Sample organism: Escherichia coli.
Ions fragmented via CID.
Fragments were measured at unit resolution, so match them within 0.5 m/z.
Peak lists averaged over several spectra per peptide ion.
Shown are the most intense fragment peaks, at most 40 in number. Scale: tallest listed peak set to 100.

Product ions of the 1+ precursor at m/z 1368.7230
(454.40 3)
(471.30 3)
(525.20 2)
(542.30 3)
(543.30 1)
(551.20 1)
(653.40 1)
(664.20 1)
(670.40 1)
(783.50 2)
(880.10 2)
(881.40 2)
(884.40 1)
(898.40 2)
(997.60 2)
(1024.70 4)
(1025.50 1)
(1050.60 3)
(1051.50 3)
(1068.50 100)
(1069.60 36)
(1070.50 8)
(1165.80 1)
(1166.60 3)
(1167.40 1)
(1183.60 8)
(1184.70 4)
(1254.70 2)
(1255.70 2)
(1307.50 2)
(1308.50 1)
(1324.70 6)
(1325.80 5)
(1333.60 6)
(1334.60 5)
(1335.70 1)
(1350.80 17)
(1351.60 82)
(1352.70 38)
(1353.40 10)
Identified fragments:
  1068.50 y10
  1351.60 prec-NH3
  1069.60 y10 M+1
  1350.80 prec-H2O
  1183.60 y11
  1184.70 y11 M+1
  471.30 y4
  1254.70 y12
  1255.70 y12 M+1
Candidate: NADALTLQAPAQR, near certain, 99%
Modifications: none | Formula: C57H97N19O20 | Calculated mass: 1367.7157 Da | Share of listed intensity explained: 67% | From protein: Glucose-1-phosphatase (agp, P19926) | Location: 371-383